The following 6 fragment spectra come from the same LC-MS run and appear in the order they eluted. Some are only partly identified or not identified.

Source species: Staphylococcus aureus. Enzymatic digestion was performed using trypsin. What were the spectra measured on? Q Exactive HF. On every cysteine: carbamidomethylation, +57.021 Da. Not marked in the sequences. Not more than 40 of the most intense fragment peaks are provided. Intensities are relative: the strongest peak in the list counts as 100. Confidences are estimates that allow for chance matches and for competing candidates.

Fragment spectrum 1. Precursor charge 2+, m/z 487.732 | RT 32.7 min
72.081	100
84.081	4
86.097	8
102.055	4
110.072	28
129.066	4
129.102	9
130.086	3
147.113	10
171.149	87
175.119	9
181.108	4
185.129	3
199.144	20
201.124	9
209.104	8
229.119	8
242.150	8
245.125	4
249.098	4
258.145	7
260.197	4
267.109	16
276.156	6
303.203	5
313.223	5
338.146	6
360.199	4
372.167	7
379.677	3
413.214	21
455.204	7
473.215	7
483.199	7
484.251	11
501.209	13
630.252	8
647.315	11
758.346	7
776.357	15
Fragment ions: -
Best match: no confident match

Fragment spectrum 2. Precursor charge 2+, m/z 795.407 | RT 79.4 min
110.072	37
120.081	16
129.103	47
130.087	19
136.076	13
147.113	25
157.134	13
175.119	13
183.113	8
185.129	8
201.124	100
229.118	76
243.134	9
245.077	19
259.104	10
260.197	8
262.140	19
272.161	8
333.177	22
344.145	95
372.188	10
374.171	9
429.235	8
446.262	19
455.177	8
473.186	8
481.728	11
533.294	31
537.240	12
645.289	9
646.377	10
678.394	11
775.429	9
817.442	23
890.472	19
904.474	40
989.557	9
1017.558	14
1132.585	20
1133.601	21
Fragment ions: -
Best match: unknown
Some peaks fit a peptide that may have been co-isolated: VEDIDLSGNLSLADK, 2+, precursor 794.91. Ions: 147.11: y1 | 229.12: b2 | 262.14: y2 | 333.18: y3 | 344.15: b3 | 446.26: y4 | 533.29: y5 | 646.38: y6 | 817.44: y8 | 904.47: y9 | 1017.56: y10 | 1132.59: y11

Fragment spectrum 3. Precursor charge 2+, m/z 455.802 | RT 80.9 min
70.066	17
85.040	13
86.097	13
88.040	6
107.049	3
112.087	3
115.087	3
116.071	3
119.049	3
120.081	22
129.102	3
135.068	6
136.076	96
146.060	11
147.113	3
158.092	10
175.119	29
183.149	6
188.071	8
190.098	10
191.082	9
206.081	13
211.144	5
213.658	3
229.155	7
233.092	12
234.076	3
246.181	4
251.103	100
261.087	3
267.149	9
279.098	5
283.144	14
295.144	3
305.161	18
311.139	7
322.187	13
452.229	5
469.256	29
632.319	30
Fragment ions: 147.11: y1 +K | 246.18: y2 +V | 211.14: b2 +IP | 129.10: y1-H2O | 229.16: y2-NH3 | 183.15: a2 | 70.07: imm. P | 86.10: imm. L/I
Best match: IPLVLEVK, 0.25

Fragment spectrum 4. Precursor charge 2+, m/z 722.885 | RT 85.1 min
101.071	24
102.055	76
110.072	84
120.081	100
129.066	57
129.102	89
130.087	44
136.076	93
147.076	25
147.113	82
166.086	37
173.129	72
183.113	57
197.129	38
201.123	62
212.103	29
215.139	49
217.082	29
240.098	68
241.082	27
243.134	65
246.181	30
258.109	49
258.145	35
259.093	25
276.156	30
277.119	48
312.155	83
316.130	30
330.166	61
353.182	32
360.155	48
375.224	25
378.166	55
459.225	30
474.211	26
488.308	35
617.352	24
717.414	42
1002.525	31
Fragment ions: -
Best match: unidentified
Some peaks fit a peptide that may have been co-isolated: LSELAQWELVEK, 2+, precursor 722.89. Ions: 147.11: y1 | 201.12: b2 | 276.16: y2 | 330.17: b3 | 375.22: y3 | 488.31: y4 | 617.35: y5 | 1002.53: y8

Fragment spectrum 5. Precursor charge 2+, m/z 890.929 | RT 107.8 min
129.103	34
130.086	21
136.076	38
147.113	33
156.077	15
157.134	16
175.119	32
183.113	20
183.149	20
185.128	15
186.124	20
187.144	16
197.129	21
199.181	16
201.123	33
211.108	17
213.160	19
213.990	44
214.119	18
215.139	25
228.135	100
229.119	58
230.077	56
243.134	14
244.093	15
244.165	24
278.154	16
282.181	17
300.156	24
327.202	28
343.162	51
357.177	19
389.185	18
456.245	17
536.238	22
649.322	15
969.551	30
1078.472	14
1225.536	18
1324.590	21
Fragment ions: -
Best match: no peptide assigned

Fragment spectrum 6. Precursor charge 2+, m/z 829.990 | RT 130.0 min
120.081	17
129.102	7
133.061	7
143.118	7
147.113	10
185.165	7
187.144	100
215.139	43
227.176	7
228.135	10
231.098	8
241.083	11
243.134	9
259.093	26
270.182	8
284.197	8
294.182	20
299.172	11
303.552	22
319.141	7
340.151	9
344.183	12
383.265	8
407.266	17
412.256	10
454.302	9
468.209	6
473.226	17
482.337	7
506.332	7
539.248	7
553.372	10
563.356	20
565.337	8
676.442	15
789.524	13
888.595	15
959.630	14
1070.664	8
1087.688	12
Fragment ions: -
Best match: unknown